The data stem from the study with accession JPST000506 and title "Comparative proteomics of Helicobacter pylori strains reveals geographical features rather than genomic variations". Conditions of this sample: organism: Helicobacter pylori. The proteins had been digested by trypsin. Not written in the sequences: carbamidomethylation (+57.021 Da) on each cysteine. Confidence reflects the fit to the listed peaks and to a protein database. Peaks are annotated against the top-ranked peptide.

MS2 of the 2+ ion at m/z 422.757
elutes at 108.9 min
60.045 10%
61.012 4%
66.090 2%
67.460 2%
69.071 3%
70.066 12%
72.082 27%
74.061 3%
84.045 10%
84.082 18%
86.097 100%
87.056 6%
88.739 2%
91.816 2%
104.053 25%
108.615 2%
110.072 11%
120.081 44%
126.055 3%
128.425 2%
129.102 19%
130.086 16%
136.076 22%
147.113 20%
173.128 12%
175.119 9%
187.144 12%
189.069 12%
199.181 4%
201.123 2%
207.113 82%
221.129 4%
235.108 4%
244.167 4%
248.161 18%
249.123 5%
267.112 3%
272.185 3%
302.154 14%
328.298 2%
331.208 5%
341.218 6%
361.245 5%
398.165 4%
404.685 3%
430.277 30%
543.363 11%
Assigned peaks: 175.119 is y1, 331.208 is y3, 430.277 is y4, 543.363 is y5, 272.185 is y5^2, 189.069 is b2, 302.154 is b3, 72.082 is imm V, 86.097 is imm L/I, 104.053 is imm M
Proposed peptide: MGLIVVGR
How sure: 98%
Mods: none
Bonds covered: 5 of 7
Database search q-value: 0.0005
Neutral mass: 843.499 Da